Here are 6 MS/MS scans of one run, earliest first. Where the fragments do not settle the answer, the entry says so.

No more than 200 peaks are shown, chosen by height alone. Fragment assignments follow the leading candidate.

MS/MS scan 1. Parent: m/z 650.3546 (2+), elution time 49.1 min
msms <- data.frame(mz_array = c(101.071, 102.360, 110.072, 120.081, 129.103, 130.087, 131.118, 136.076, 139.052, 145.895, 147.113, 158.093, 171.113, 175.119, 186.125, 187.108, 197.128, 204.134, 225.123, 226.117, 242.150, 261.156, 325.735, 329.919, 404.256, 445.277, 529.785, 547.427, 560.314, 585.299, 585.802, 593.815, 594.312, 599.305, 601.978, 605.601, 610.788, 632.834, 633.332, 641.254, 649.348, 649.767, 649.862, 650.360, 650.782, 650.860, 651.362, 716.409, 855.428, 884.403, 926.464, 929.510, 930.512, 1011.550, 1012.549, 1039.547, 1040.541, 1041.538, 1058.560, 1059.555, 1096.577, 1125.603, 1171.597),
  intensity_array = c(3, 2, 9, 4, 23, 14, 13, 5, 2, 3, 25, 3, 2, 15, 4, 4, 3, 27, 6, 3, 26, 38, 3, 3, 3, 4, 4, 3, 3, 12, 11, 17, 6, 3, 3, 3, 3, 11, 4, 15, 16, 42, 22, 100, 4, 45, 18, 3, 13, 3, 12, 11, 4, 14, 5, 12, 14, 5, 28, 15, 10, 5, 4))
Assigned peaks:
| m/z | ion |
|---|---|
| 101.071 | imm Q |
| 129.103 | y1-H2O |
| 130.087 | y1-NH3 |
| 147.113 | y1 |
| 171.113 | int IG |
| 186.125 | y2-H2O |
| 187.108 | y2-NH3 |
| 204.134 | y2 |
| 225.123 | b2-NH3 |
| 242.150 | b2 |
| 261.156 | y3 |
| 445.277 | y5 |
| 529.785 | y10++ |
| 560.314 | y6 |
| 585.299 | y11-NH3++ |
| 585.802 | y11-NH3++ iso1 |
| 593.815 | y11++ |
| 594.312 | y11++ iso1 |
| 716.409 | y7 |
| 855.428 | b7 |
| 926.464 | b8 |
| 929.510 | y9 |
| 930.512 | y9 iso1 |
| 1039.547 | b9 |
| 1040.541 | y10-H2O |
| 1041.538 | y10-H2O iso1 |
| 1058.560 | y10 |
| 1059.555 | y10 iso1 |
| 1096.577 | b10 |
Interpretation: IQENVRN[Deamidated]AIGGK (confidence 98%)
Mods: deamidation on N7 | Matched intensity: 48% | Order taken from the database: N4-V5

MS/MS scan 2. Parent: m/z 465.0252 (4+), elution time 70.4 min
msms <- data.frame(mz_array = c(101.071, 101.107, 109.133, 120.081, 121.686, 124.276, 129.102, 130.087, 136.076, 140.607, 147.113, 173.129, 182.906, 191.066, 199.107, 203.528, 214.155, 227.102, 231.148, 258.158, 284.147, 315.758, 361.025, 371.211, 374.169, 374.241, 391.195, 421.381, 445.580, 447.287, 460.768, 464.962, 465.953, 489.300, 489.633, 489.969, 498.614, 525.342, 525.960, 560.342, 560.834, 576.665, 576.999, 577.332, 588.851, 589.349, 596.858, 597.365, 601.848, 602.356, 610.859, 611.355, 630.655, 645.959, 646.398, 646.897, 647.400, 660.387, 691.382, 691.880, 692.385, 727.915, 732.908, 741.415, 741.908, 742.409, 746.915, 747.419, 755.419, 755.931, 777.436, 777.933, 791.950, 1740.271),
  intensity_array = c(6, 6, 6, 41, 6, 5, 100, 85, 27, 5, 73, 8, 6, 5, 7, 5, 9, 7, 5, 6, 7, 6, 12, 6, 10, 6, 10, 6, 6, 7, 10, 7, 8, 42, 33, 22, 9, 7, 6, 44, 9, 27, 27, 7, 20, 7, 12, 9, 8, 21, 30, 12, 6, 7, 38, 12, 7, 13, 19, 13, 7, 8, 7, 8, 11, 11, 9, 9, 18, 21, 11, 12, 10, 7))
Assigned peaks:
| m/z | ion |
|---|---|
| 101.107 | a1 |
| 120.081 | imm F |
| 129.102 | y1-H2O |
| 130.087 | y1-NH3 |
| 147.113 | y1 |
| 258.158 | b2-H2O |
| 371.211 | y7++ |
| 374.169 | b3-NH3 |
| 391.195 | b3 |
| 489.300 | y13+++ |
| 489.633 | y13+++ iso1 |
| 489.969 | y13+++ iso2 |
| 576.665 | y15+++ |
| 576.999 | y15+++ iso1 |
| 577.332 | y15+++ iso2 |
| 660.387 | b5 |
| 741.415 | y7 |
| 746.915 | b13-NH3++ |
| 747.419 | b13-NH3++ iso1 |
Interpretation: KFDLRVSIRPAPETVK isolated at M+1 (confidence 85%)
Mods: none | Matched intensity: 47% | Organism: Bos taurus | Order taken from the database: F2-D3, L4-R5, V6-R9, P10-V15

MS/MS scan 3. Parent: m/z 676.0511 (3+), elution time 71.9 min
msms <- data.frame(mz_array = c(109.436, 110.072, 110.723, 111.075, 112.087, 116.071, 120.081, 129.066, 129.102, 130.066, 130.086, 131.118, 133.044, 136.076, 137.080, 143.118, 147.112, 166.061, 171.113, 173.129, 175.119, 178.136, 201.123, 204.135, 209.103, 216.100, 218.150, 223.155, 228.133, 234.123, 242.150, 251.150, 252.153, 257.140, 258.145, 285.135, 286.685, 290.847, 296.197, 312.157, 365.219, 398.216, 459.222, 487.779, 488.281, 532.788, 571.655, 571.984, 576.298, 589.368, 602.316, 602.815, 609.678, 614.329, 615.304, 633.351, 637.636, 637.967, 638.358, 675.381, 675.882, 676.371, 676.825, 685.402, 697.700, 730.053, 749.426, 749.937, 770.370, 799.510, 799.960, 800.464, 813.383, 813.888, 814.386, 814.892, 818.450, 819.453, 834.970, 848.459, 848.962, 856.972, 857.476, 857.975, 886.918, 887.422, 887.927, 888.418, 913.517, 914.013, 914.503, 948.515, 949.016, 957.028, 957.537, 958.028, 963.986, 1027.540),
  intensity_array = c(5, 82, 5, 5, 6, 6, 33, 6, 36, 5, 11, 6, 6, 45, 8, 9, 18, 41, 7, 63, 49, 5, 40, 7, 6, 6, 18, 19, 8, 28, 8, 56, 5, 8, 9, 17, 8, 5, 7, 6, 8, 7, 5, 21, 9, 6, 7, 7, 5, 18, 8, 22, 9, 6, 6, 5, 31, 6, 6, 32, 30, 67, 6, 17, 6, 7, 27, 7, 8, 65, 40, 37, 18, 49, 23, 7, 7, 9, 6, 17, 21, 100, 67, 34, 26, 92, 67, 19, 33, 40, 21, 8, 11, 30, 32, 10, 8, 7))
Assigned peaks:
| m/z | ion |
|---|---|
| 112.087 | imm R-NH3 |
| 173.129 | a2 |
| 175.119 | y1 |
| 201.123 | b2 |
| 296.197 | b3-H2O |
| 571.655 | y14+++ |
| 571.984 | y14+++ iso1 |
| 589.368 | y5 |
| 614.329 | b10++ |
| 638.358 | y16+++ |
| 685.402 | y11++ |
| 749.426 | y12++ |
| 799.510 | y7 |
| 799.960 | y13++ |
| 800.464 | y13++ iso1 |
| 848.459 | y14-NH3++ |
| 848.962 | y14-NH3++ iso1 |
| 856.972 | y14++ |
| 857.476 | y14++ iso1 |
| 857.975 | y14++ iso2 |
| 913.517 | y15++ |
| 914.013 | y15++ iso1 |
| 948.515 | y16-NH3++ |
| 949.016 | y16-NH3++ iso1 |
| 957.028 | y16++ |
| 957.537 | y16++ iso1 |
Interpretation: LSINTQNK[Carbamidomethyl]RDPLTITVR (confidence 40%) or LSINTQNKRD[Carbamidomethyl]PLTITVR (confidence 30%)

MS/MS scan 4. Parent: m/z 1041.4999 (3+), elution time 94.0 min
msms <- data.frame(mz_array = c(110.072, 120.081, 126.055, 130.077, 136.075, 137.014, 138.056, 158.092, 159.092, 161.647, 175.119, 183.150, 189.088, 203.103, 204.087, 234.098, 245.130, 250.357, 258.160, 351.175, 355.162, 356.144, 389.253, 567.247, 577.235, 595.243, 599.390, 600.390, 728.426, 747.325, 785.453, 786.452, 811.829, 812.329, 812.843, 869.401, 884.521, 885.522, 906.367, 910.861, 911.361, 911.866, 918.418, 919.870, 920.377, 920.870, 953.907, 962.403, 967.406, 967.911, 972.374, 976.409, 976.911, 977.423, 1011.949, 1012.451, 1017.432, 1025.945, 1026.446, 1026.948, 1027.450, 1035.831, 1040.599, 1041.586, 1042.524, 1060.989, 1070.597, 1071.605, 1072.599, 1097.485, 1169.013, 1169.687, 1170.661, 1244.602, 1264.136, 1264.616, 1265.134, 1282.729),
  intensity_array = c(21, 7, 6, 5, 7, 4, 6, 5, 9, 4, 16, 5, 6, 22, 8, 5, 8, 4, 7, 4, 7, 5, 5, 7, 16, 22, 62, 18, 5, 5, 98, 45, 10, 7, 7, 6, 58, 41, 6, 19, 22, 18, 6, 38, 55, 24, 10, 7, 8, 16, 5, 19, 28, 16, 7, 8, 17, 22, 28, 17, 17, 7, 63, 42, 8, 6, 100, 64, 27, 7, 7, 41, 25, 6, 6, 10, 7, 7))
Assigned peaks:
| m/z | ion |
|---|---|
| 136.075 | imm Y |
| 158.092 | y1-NH3 |
| 159.092 | imm W |
| 175.119 | y1 |
| 189.088 | a2 |
| 389.253 | y3 |
| 599.390 | y5 |
| 600.390 | y5 iso1 |
| 728.426 | y6 |
| 747.325 | b15++ |
| 785.453 | y7 |
| 786.452 | y7 iso1 |
| 884.521 | y8 |
| 885.522 | y8 iso1 |
| 920.377 | b18++ |
| 920.870 | b18++ iso1 |
| 967.911 | b19-H2O++ |
| 976.911 | b19++ |
| 1017.432 | b20-H2O++ |
| 1070.597 | y9 |
| 1071.605 | y9 iso1 |
| 1072.599 | y9 iso2 |
| 1169.013 | b22++ |
| 1169.687 | y10 |
| 1282.729 | y11 |
Interpretation: ESPSGYLRSGEGDTGC[Carbamidomethyl]GELVWVGEPLTLR isolated at M+1 (confidence 90%)
Mods: carbamidomethylation on C16 | Matched intensity: 54% | Organism: Homo sapiens | Order taken from the database: E1-G15, C16-E18, P25-L26, T27-L28

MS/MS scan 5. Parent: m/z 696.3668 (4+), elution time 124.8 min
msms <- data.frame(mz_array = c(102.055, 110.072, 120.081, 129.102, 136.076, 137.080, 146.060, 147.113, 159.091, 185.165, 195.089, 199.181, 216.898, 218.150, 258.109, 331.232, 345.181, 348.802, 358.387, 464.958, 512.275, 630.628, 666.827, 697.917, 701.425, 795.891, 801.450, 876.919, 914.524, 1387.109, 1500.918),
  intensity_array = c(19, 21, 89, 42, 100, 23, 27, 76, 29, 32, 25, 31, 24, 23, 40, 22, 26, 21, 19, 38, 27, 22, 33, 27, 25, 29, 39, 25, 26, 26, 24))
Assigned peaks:
| m/z | ion |
|---|---|
| 102.055 | imm E |
| 110.072 | imm H |
| 129.102 | y1-H2O |
| 136.076 | imm Y |
| 137.080 | imm Y iso1 |
| 147.113 | y1 |
| 159.091 | imm W |
| 195.089 | b2 |
| 218.150 | y2 |
| 331.232 | y3 |
| 666.827 | b11++ |
| 701.425 | y6 |
| 876.919 | b14++ |
Interpretation: GHM[Oxidation]LENHVERLWAYLTIQELLAK isolated at M+2 (confidence 65%) or GHM[Oxidation]LEN[Deamidated]HVERLWAYLTIQELLAK isolated at M+1 (confidence 10%)

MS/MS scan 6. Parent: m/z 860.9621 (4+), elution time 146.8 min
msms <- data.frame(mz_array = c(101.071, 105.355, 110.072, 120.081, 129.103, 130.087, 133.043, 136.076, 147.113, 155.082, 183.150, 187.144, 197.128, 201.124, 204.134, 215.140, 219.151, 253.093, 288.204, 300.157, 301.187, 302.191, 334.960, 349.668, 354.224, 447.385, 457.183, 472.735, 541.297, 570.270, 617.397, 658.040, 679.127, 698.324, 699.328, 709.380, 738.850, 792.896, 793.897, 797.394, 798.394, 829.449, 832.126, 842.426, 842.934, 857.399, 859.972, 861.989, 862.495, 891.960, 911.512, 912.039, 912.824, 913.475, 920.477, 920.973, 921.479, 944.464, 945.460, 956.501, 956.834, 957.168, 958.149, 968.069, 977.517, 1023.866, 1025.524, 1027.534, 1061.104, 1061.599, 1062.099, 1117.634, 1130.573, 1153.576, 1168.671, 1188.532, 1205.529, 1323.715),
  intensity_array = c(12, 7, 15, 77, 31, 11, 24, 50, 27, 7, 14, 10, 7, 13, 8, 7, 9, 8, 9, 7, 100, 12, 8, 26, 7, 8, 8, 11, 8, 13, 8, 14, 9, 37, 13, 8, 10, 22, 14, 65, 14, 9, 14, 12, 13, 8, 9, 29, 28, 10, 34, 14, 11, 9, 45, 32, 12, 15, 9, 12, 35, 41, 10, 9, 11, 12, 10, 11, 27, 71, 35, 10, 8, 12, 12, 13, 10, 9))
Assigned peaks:
| m/z | ion |
|---|---|
| 101.071 | imm Q |
| 110.072 | imm H |
| 120.081 | imm F |
| 129.103 | y1-H2O |
| 130.087 | y1-NH3 |
| 133.043 | imm C(cam) |
| 147.113 | y1 |
| 155.082 | int PG |
| 187.144 | int TL-CO |
| 197.128 | int TL-H2O |
| 204.134 | y2 |
| 215.140 | int TL |
| 253.093 | b2 |
| 300.157 | int LGE |
| 301.187 | y3 |
| 302.191 | y3 iso1 |
| 349.668 | b6++ |
| 472.735 | b8++ |
| 570.270 | b5 |
| 698.324 | b6 |
| 699.328 | b6 iso1 |
| 797.394 | b7 |
| 798.394 | b7 iso1 |
| 944.464 | b8 |
| 945.460 | b8 iso1 |
| 968.069 | y19++ |
| 1061.104 | y21++ |
| 1061.599 | y21++ iso1 |
| 1062.099 | y21++ iso2 |
| 1117.634 | y22++ |
| 1205.529 | b10 |
Interpretation: HDFLGQVFC[Carbamidomethyl]TLGEIVGSQGSRLEKPIVGIPGK isolated at M+2 (confidence 90%)
Mods: carbamidomethylation on C9 | Matched intensity: 51% | Organism: Homo sapiens | Order taken from the database: H1-D2, F3-G5, C9-T10, G12-E13, I14-I29

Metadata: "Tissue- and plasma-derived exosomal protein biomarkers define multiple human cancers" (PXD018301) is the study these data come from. The study's record names Homo sapiens and Mus musculus. Experimental condition: material: exosomes from cell culture supernatant; extract: sequential ultracentrifugation, tryptic digest. Digestion of the proteins employed trypsin. The experiment used HCD for fragmentation.